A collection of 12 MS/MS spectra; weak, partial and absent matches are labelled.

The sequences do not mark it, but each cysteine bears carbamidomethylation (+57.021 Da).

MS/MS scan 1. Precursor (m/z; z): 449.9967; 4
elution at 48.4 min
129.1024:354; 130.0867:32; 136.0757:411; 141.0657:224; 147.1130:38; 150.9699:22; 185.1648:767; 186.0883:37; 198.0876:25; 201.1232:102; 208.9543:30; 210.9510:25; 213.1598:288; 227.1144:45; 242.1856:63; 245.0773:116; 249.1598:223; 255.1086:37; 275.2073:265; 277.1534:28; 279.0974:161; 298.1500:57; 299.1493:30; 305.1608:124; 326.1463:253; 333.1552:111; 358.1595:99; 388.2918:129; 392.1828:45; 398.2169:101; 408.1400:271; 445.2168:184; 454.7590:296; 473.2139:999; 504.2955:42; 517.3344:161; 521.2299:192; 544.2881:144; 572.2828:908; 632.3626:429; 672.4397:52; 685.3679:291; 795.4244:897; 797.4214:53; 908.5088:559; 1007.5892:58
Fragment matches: -
Candidate peptides: no confident match
Neutral mass: 1795.958 Da

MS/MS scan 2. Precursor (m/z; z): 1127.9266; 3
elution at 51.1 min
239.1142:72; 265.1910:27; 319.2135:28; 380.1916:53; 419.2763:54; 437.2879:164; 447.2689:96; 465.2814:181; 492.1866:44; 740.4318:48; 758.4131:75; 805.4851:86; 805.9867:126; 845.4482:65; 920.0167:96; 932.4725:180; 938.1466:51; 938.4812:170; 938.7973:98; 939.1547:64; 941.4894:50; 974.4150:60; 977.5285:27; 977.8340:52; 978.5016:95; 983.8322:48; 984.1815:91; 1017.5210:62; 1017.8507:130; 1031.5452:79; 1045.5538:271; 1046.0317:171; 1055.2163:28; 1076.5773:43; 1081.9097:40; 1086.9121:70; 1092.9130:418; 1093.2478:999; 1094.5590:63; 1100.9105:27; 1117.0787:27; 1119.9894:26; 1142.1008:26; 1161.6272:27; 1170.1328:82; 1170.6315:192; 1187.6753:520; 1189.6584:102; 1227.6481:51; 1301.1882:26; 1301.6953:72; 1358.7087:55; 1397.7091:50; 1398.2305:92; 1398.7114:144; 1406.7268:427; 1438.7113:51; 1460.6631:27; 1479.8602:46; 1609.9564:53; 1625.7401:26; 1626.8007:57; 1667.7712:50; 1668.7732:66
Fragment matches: -
Candidate peptides: unknown
Neutral mass: 3380.758 Da

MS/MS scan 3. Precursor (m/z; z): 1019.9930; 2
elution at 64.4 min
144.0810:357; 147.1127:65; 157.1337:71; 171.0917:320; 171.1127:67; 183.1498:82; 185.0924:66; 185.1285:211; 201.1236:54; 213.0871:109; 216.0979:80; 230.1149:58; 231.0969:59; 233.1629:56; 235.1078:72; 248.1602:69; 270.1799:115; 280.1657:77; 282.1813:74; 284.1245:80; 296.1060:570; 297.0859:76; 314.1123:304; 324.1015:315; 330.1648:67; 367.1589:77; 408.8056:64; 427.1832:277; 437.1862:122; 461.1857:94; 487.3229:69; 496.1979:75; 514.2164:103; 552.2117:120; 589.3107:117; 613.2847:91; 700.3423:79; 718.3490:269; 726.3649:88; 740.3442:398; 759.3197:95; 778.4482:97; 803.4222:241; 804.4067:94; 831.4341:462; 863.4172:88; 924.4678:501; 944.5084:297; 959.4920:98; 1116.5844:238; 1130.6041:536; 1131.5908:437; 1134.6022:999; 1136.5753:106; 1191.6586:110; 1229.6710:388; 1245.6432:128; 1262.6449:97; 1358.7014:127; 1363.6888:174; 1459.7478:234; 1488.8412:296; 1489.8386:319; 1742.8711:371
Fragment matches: -
Candidate peptides: not identified
Neutral mass: 2037.971 Da

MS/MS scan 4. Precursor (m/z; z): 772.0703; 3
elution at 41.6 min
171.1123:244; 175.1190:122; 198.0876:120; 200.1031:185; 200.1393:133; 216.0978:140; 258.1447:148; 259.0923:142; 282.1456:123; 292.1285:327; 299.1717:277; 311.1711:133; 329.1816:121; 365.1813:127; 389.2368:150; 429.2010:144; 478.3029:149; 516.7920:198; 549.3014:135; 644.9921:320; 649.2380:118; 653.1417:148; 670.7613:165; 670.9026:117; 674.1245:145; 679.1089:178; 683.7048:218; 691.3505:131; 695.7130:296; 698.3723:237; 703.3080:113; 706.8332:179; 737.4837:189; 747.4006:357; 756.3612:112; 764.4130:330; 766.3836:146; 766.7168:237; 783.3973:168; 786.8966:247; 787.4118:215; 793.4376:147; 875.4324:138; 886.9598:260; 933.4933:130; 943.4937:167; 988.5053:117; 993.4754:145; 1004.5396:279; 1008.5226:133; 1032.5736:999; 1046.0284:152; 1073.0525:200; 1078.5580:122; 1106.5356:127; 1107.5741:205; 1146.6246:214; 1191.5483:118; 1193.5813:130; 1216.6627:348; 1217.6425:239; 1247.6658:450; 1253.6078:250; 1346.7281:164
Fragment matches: -
Candidate peptides: unidentified
Neutral mass: 2313.189 Da

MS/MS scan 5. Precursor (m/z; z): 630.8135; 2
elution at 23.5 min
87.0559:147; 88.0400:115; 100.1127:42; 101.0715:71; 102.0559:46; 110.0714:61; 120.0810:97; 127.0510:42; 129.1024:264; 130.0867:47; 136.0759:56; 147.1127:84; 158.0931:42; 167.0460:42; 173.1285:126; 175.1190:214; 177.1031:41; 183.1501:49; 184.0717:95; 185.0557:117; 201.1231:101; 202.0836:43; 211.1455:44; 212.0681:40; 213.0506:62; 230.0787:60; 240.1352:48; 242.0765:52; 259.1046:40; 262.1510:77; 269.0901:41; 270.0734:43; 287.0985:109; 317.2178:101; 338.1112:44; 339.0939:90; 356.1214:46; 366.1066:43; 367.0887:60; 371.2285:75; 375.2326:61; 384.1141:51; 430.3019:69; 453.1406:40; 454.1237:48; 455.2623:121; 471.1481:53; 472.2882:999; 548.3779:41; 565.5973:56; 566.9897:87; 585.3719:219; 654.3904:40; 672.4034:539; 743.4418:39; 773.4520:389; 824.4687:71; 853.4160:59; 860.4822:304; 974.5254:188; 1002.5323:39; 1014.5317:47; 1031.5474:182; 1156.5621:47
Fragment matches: -
Candidate peptides: no reliable match
Neutral mass: 1259.612 Da

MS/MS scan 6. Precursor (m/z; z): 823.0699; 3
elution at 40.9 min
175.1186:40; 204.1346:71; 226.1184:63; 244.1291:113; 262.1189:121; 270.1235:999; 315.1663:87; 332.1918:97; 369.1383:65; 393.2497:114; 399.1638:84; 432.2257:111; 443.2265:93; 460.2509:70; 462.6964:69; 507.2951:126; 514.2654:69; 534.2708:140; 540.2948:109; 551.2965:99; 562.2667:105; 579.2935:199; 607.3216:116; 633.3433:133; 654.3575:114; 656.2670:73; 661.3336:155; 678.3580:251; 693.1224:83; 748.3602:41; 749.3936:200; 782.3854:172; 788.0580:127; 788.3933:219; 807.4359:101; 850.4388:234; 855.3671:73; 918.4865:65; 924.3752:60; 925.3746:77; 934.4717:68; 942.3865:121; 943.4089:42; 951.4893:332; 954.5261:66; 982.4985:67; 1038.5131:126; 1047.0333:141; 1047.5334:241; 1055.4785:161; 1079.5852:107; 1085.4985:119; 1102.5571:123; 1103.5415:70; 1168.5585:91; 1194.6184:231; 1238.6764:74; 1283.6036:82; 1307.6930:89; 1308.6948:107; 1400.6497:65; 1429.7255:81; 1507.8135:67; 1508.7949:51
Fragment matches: -
Candidate peptides: no reliable match
Neutral mass: 2466.188 Da

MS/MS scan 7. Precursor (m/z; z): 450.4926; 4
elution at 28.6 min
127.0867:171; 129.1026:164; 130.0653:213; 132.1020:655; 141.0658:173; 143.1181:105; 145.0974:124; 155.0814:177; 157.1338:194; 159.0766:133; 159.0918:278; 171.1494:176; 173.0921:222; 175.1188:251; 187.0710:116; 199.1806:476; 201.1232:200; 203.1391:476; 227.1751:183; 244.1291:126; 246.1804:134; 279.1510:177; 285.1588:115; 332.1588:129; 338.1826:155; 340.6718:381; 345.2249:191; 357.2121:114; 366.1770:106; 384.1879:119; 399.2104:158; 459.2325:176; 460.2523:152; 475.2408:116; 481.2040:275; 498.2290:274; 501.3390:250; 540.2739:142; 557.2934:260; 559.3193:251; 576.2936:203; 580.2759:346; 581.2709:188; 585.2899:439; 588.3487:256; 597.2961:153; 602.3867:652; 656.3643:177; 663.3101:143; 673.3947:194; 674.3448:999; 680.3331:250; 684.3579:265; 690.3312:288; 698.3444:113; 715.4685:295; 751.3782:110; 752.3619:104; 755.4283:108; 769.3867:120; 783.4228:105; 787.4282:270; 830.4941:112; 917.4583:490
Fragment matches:
175.1188 y1
338.1826 y2
475.2408 y3
576.2936 y4
690.3312 y5
917.4583 y8
459.2325 y8^2
399.2104 b3
585.2899 b4
684.3579 b5
783.4228 b6
557.2934 a4
656.3643 a5
755.4283 a6
159.0918 imm. W
Candidate peptides:
1) QRNWVVVGGLNTHYR | near certain, 99%
Neutral mass: 1797.941 Da

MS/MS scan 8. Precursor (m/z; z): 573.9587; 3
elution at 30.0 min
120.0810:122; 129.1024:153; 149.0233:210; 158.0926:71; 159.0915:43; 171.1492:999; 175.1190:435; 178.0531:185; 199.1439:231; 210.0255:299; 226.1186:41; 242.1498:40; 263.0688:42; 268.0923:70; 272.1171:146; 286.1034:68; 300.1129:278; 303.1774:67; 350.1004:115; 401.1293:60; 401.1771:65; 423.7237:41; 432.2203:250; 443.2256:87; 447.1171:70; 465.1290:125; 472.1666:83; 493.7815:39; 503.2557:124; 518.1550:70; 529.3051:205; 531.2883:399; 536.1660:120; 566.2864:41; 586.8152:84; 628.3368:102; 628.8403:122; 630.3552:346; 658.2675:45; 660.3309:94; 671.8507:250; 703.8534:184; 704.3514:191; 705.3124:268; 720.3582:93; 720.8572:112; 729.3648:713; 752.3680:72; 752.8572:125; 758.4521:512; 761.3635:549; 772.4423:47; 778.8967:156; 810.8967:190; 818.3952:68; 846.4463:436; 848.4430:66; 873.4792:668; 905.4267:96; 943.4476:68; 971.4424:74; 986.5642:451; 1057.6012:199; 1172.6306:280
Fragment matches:
175.1190 y1
432.2203 y3
531.2883 y4
630.3552 y5
758.4521 y6
873.4792 y7
986.5642 y8
493.7815 y8^2
1057.6012 y9
529.3051 y9^2
1172.6306 y10
586.8152 y10^2
660.3309 y11^2
703.8534 y12^2
761.3635 y13^2
810.8967 y14^2
199.1439 b2
158.0926 y1-NH3
628.3368 y11-CH4SO^2
671.8507 y12-CH4SO^2
729.3648 y13-CH4SO^2
752.8572 y13-NH3^2
778.8967 y14-CH4SO^2
171.1492 a2
263.0688 int(M[+15.9949]D)
350.1004 int(DSM[+15.9949])
465.1290 int(DSM[+15.9949]D)
628.8403 y11-CH4SO^2 isotope
704.3514 y12^2 isotope
Candidate peptides:
1) VVDSM[+15.9949]DALDKVVQER | near certain, 99%
Neutral mass: 1718.854 Da

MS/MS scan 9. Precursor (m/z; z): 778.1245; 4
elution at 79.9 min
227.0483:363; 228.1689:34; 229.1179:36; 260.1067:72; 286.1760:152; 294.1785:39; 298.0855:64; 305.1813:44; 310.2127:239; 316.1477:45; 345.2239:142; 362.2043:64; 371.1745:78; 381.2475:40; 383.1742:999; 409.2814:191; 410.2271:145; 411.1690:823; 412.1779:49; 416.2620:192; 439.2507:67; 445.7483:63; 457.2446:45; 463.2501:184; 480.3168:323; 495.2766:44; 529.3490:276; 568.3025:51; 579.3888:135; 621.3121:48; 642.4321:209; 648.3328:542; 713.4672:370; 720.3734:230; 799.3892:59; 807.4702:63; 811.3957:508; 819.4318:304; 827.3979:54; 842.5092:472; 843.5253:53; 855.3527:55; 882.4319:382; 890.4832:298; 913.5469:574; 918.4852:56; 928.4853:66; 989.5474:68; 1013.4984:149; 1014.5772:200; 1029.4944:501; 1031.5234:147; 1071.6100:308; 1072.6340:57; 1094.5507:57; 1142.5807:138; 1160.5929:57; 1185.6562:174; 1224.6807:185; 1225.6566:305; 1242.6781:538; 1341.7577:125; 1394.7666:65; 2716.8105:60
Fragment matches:
305.1813 y3
362.2043 y4
463.2501 y5
648.3328 y7
811.3957 y8
882.4319 y9
1029.4944 y10
1142.5807 y11
286.1760 b3
1013.4984 b9
1225.6566 b11
1094.5507 b10-H2O
371.1745 int(CPI)
Candidate peptides:
1) SVVCPILDEVIM[+15.9949]GYNCTIFAYGQTGTGK | very likely, 90%
Neutral mass: 3108.469 Da

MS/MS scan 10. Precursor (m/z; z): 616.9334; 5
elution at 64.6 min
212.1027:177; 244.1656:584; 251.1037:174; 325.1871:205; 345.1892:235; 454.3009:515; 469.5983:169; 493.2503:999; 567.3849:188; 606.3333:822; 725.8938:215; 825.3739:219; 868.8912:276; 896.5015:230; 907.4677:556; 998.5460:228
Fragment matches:
244.1656 y2
454.3009 y4
567.3849 y5
896.5015 y8
493.2503 b5
606.3333 b6
907.4677 b9
345.1892 b7-H2O^2
212.1027 int(NP)
325.1871 int(PNL)
Candidate peptides:
1) HGLANLTAELLQQGANPNLQTEEALPLPK | very likely, 90%
Neutral mass: 3079.631 Da

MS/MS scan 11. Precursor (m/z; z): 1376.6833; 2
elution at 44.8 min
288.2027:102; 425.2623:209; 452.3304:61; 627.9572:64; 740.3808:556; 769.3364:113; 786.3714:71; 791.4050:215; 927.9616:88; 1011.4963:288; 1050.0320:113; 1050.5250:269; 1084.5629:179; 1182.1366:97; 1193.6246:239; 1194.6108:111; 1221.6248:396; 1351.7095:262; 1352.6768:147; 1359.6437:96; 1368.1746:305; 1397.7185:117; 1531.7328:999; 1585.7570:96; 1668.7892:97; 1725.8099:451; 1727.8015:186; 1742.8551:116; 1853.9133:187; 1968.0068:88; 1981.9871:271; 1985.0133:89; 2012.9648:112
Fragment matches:
288.2027 y2
425.2623 y3
740.3808 y5
1011.4963 y8
1531.7328 y12
1668.7892 y13
1725.8099 y14
1853.9133 y15
786.3714 b8
1084.5629 b11
1221.6248 b12
2012.9648 b19
769.3364 b8-NH3
1193.6246 a12
1368.1746 precursor-NH3^2
Candidate peptides:
1) IGNSGVEEIKGHPFFEGVDWEHIR | very likely, 90%
Neutral mass: 2751.352 Da

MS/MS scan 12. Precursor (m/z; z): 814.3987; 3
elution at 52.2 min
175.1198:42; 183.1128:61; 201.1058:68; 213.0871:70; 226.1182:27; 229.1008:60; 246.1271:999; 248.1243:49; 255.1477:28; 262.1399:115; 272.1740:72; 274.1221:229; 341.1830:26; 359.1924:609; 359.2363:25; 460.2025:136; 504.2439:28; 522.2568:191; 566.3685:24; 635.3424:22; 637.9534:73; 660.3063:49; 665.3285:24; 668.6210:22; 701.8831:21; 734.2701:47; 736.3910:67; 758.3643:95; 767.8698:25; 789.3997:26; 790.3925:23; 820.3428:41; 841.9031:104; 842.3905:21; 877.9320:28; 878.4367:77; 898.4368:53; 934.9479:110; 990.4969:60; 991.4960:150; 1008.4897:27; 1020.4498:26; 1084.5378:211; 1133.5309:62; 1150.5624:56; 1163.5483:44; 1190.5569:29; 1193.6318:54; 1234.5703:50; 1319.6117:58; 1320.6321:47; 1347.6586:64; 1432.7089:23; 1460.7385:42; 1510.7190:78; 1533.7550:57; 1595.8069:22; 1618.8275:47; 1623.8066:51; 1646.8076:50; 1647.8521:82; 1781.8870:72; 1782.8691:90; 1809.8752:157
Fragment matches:
262.1399 y2
359.1924 y3
522.2568 y4
635.3424 y5
736.3910 y6
877.9320 y14^2
934.9479 y15^2
991.4960 y16^2
1084.5378 y17^2
274.1221 b2
460.2025 b3
341.1830 y3-H2O
504.2439 y4-H2O
246.1271 a2
213.0871 int(PD)
Candidate peptides:
1) CIWLNSQFREEEITLYPDK | near certain, 99%
Neutral mass: 2440.174 Da

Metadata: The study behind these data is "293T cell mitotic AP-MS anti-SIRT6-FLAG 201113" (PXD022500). Taxon: Homo sapiens. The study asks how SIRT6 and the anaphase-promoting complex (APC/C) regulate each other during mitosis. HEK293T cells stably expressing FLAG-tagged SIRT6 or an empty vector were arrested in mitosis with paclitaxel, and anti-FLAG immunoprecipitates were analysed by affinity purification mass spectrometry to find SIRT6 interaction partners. Experimental condition: strain: HEK293T; material: cells; treatment: paclitaxel (mitotic arrest); time: mitosis; medium: DMEM with 10% fetal bovine serum; extract: anti-FLAG immunoprecipitation, in-gel digest. enzyme=trypsin. Tandem mass spectra were obtained on Q Exactive HF by means of HCD fragmentation.